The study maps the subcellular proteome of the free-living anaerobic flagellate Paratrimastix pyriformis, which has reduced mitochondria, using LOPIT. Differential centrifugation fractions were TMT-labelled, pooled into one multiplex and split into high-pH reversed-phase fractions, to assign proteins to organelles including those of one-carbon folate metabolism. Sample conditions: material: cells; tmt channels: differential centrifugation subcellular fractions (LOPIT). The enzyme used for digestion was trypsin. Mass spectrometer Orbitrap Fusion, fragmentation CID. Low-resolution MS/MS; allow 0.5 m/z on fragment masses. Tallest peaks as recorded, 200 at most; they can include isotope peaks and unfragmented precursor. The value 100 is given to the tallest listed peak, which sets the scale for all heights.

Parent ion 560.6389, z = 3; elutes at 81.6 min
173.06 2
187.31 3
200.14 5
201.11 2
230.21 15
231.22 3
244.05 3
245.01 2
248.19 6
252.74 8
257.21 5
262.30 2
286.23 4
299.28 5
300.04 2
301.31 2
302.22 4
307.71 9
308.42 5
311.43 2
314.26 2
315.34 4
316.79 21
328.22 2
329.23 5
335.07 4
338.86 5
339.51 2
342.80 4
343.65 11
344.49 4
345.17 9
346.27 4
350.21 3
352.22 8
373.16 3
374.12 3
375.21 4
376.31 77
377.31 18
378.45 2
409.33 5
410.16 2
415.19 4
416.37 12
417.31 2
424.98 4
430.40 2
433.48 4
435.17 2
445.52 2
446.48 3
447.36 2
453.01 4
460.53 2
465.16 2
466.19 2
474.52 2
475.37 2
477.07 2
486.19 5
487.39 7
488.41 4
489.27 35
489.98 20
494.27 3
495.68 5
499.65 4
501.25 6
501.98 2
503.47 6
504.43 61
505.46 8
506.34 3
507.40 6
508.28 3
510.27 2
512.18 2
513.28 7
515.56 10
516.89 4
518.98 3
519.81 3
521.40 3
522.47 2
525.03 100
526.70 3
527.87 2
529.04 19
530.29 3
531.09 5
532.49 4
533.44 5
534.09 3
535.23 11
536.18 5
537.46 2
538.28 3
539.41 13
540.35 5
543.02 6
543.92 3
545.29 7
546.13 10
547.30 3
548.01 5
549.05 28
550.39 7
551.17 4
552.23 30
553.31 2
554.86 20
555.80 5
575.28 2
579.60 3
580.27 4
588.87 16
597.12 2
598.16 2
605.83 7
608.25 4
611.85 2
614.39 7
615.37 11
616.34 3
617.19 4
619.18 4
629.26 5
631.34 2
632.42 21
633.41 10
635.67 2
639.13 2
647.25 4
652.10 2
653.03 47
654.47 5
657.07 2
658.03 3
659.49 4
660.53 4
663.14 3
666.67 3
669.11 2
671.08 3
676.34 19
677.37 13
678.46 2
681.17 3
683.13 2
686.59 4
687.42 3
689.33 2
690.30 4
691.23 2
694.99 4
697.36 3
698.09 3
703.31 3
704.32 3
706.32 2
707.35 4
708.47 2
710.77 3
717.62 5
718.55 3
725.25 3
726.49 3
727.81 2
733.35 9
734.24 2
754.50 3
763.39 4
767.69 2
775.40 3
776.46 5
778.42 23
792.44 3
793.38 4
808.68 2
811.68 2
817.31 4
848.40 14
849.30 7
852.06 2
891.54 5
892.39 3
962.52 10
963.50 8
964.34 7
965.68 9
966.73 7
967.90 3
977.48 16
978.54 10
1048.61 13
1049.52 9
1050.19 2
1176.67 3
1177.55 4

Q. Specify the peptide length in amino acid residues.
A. The peptide is 11 residues long.

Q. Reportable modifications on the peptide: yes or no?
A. Yes, it bears a TMT 6/10/11-plex tag on the N-terminus and a TMT 6/10/11-plex tag on K11.

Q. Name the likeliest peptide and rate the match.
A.
  (tmt)-DAFIGDEAQQK(tmt) (confidence 0.99)

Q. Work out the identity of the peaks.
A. 252.74 (y2 2+) | 316.79 (y3 2+) | 345.17 (b1) | 376.31 (y1) | 377.31 (y1 isotope) | 489.27 (b7 2+) | 504.43 (y2) | 505.46 (y2 isotope) | 525.03 (b8 2+) | 535.23 (a3) | 554.86 (p-H2O 3+) | 588.87 (b9 2+) | 615.37 (y3-NH3) | 616.34 (y3-NH3 isotope) | 632.42 (y3) | 633.41 (y3 isotope) | 653.03 (b10 2+) | 676.34 (b4) | 733.35 (b5) | 734.24 (b5 isotope) | 848.40 (b6) | 849.30 (b6 isotope) | 977.48 (b7) | 978.54 (b7 isotope) | 1048.61 (b8) | 1049.52 (b8 isotope) | 1176.67 (b9)